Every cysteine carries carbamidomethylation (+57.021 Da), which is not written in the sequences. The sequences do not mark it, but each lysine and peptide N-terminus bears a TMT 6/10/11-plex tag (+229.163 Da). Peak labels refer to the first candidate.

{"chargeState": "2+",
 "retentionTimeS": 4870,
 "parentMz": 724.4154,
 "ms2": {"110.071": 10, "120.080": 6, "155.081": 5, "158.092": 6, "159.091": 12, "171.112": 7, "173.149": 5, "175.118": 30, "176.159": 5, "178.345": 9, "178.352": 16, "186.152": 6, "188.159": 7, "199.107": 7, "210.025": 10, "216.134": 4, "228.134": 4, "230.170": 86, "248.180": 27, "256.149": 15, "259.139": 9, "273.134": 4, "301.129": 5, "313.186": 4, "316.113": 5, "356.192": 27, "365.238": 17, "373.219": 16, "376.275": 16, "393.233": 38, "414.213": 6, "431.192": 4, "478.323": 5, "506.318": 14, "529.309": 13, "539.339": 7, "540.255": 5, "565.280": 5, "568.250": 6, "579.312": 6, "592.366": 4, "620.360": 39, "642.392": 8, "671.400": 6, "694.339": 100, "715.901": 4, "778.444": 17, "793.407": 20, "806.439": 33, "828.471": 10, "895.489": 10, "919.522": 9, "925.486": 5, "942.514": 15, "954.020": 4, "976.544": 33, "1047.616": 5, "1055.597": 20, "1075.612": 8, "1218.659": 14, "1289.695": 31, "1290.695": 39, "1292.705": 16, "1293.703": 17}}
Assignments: y1 +R = 175.118, y3 +PT = 373.219, y5 +GV = 529.309, y6 +I = 642.392, y7 +W = 828.471, y8 +N = 942.514, y9 +L = 1055.597, b1 +Y = 393.233, b2 +L = 506.318, b3 +N = 620.360, b4 +W = 806.439, b5 +I = 919.522, b6 +G = 976.544, b7 +V = 1075.612, y1-NH3 = 158.092, y2-NH3 = 259.139, y3-NH3 = 356.192, y6-NH3++ = 313.186, y8-NH3 = 925.486, a1 = 365.238, a2 = 478.323, a3 = 592.366, a4 = 778.444, a7 = 1047.616, prec-NH3++ = 715.901, internal IG = 171.112, internal PT = 199.107, internal LN = 228.134, internal NW-CO = 273.134, internal NW = 301.129, internal LNW = 414.213, W immonium = 159.091, tag ion = 230.170
Proposed sequence: YLNWIGVPTR
Certainty: almost certain, 99%
Modified residues: only the fixed ones
Molecular formula: C66[13C]4H107N16[15N]O16
Calculated mass: 1446.8186 Da
Precursor error: -1.6 ppm
Share of listed intensity explained: 55%
Cleavages seen: 8 of 9
Precursor neutral mass: 1446.816 Da
Residues whose order the peaks leave open: P8-T9

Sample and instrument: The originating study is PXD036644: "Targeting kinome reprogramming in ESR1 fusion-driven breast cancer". The study's record names Homo sapiens and Mus musculus. Recorded for this sample: material: patient-derived xenograft tumor; clinical group: ER-positive breast cancer; fraction: 04. Proteins were subjected to digestion with trypsin. MS2 spectra: HCD, acquired on LTQ Orbitrap.